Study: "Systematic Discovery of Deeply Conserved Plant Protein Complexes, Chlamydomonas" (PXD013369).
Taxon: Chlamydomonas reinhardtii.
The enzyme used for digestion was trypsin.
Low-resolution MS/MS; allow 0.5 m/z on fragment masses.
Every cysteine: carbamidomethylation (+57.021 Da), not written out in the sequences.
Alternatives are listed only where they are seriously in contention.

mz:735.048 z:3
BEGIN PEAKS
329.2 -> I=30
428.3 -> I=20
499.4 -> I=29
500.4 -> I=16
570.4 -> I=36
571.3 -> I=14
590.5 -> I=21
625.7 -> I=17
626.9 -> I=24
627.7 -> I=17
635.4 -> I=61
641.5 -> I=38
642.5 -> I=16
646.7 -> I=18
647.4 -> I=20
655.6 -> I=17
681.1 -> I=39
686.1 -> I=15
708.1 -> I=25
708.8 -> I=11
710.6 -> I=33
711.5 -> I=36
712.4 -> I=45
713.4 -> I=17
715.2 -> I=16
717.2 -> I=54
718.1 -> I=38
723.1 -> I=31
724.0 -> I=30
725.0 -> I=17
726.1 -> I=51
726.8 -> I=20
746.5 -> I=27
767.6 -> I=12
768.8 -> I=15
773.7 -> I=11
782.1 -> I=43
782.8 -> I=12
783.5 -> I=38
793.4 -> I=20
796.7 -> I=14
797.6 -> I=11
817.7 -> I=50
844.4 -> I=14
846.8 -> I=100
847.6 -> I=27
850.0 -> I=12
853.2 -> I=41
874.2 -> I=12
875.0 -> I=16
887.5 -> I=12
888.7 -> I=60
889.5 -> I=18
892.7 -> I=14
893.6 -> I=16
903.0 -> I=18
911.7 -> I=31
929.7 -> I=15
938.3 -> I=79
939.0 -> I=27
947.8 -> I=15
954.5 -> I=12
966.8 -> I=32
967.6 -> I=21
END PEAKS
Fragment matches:
- y3, 329.2
- y4, 428.3
- y5, 499.4
- y6, 570.4
- y6 M+1, 571.3
- b11 2+, 590.5
- y7, 641.5
- y7 M+1, 642.5
- y8, 712.4
- y8 M+1, 713.4
- b14 2+, 746.5
- b15 2+, 782.1
- y9, 783.5
- b16 2+, 817.7
- b17 2+, 853.2
- b18 2+, 888.7
- y10-H2O, 893.6
- y10, 911.7
- b19 2+, 938.3
- b9, 954.5
- b20 2+, 966.8
Match: LAALHMDDSPQLQAAAAAVGPR (confidence 99%)
Elemental formula: C94H155N29O30S | Intensity explained: 41% | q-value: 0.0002 | Protein match: Metallo-beta-lactamase domain-containing protein (CHLRE_12g492250v5, A0A2K3D1X6) | Stretches of unproven order: L1-S9, P10-Q11, P21-R22